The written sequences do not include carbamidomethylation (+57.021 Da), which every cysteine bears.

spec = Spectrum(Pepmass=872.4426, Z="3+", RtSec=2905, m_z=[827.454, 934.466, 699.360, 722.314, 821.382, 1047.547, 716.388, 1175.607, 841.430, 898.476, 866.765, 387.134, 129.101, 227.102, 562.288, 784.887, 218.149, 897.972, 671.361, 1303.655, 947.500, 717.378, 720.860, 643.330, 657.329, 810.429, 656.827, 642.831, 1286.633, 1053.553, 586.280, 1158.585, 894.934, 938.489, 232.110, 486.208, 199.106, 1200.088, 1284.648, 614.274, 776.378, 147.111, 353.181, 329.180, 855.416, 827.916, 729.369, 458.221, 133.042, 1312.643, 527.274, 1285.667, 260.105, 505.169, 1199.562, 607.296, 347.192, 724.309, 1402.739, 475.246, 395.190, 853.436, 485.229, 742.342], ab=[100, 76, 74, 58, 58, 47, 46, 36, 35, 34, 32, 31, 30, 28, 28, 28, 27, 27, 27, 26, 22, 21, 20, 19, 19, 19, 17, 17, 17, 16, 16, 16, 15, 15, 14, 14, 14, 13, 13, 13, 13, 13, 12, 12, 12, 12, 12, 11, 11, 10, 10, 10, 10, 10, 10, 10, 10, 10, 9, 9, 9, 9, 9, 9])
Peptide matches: {"RPACTLKPECVQQLLVCSQEAK": "very high"}
Molecular formula: C109H187N33O35S3 | Theoretical neutral mass: 2614.3029 Da | Intensity explained: 85% | Protein match: Cytidine deaminase (CDA, P32320) | Location: 5-26 | Protein's organism: Homo sapiens | Precursor neutral mass: 2614.306 Da
Labelled peaks: 147.111 y1, 218.149 y2, 347.192 y3, 475.246 y4, 562.288 y5, 722.314 y6, 821.382 y7, 934.466 y8, 1047.547 y9, 1175.607 y10, 1303.655 y11, 1402.739 y12, 894.934 y15(2+), 485.229 b4, 586.280 b5, 699.360 b6, 827.454 b7, 1053.553 b9, 527.274 b9(2+), 607.296 b10(2+), 1312.643 b11, 656.827 b11(2+), 720.860 b12(2+), 784.887 b13(2+), 841.430 b14(2+), 897.972 b15(2+), 947.500 b16(2+), 129.101 y1-H2O, 329.180 y3-H2O, 458.221 y4-NH3, 1158.585 y10-NH3, 1285.667 y11-H2O, 1286.633 y11-NH3, 643.330 y11-H2O(2+), 810.429 b7-NH3, 776.378 b13-NH3(2+), 938.489 b16-H2O(2+), 671.361 a6, 1284.648 a11, 866.765 parent-NH3(3+), 199.106 int. PE-CO, 227.102 int. PE, 232.110 int. CV-CO, 260.105 int. CV, 387.134 int. PEC, 505.169 int. CSQE, 133.042 imm C(cam), 657.329 b11(2+)+i, 898.476 b15(2+)+i

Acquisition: Organism of origin: Homo sapiens. Digestion of the proteins employed trypsin. Instrument: Orbitrap Eclipse, HCD.